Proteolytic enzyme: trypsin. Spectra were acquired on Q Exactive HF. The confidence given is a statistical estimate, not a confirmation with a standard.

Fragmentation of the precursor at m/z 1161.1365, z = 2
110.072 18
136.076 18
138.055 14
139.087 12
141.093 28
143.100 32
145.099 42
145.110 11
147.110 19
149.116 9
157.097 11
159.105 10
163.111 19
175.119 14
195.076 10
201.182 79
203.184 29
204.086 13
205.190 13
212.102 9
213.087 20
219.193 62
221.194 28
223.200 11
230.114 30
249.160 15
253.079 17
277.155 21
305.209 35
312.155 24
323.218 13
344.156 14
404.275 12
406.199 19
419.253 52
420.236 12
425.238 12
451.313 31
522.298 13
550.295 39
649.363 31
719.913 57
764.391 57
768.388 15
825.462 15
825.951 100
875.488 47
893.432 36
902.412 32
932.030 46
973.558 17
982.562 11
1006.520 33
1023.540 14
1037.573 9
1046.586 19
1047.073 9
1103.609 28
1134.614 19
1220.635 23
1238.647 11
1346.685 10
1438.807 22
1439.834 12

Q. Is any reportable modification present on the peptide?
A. Yes, it is modified: an iTRAQ 8-plex tag on the N-terminus and an iTRAQ 8-plex tag on K7.

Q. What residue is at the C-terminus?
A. That is proline (P).

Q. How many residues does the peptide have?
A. Number of residues: 15.

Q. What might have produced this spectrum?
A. [iTRAQ8plex]-NMVDELK[iTRAQ8plex]PDVITQNP - almost certain

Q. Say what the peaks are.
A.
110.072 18 unknown
136.076 18 unknown
138.055 14 unknown
139.087 12 unknown
141.093 28 unknown
143.100 32 unknown
145.099 42 unknown
145.110 11 unknown
147.110 19 unknown
149.116 9 unknown
157.097 11 unknown
159.105 10 unknown
163.111 19 unknown
175.119 14 unknown
195.076 10 unknown
201.182 79 unknown
203.184 29 unknown
204.086 13 unknown
205.190 13 unknown
212.102 9 y2-H2O
213.087 20 y2-NH3
219.193 62 unknown
221.194 28 unknown
223.200 11 unknown
230.114 30 y2
249.160 15 unknown
253.079 17 unknown
277.155 21 unknown
305.209 35 unknown
312.155 24 int PDV
323.218 13 unknown
344.156 14 int TQN
404.275 12 unknown
406.199 19 unknown
419.253 52 b1
420.236 12 unknown
425.238 12 int PDVI
451.313 31 unknown
522.298 13 a2
550.295 39 b2
649.363 31 b3
719.913 57 b7^2+
764.391 57 b4
768.388 15 y7-H2O
825.462 15 unknown
825.951 100 b9^2+
875.488 47 b10^2+
893.432 36 b5
902.412 32 unknown
932.030 46 b11^2+
973.558 17 b12-H2O^2+
982.562 11 b12^2+
1006.520 33 b6
1023.540 14 unknown
1037.573 9 b13-H2O^2+
1046.586 19 b13^2+
1047.073 9 unknown
1103.609 28 b14^2+
1134.614 19 unknown
1220.635 23 unknown
1238.647 11 unknown
1346.685 10 unknown
1438.807 22 b7
1439.834 12 unknown

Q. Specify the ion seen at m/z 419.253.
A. The ion observed at m/z 419.253 is b1. It represents the first residue (N), charge 1+.